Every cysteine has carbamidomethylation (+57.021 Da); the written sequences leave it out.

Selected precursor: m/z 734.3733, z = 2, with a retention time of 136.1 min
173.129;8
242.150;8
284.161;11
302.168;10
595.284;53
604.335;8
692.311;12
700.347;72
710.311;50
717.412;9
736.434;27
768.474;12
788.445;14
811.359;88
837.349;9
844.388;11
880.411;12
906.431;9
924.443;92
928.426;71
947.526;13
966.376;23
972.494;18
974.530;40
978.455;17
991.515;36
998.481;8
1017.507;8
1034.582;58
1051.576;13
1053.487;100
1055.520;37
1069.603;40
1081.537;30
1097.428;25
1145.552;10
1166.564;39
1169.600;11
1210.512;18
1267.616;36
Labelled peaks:
595.28,y5
710.31,y6 +N[+0.9840]
811.36,y7 +T
924.44,y8 +L
1053.49,y9 +E
1166.56,y10 +L
1267.62,y11 +T
302.17,b3 +SLT
906.43,y8-H2O
284.16,b3-H2O
173.13,a2
Potential peptides: {"SLTLELTN[+0.9840]GESFR": "near certain"}
Formula: C63H102N16O24
Monoisotopic mass: 1466.7253 Da
Mass error: +4.6 ppm
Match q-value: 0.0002
From protein: Glutathione reductase (BN1205_004990, A0A125YVR9)
Residues: 263-275
Observed mass: 1466.732 Da
Residues the ladder does not order: S1-L2, G9-R13

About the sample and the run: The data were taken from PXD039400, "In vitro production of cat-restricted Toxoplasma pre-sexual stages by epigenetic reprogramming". Species in the dataset: Homo sapiens and Toxoplasma gondii RH. Experimental condition: strain: RH AP2XII-1 mAID / AP2XI-2 mAID; material: infected human foreskin fibroblast cells; genotype: AP2XII-1 and AP2XI-2 conditional double knockdown (auxin-inducible degron); treatment: indole-3-acetic acid (AP2 depletion); time: 48 h; medium: DMEM with 10% fetal bovine serum. The digestion used trypsin. Instrument: Q Exactive HF.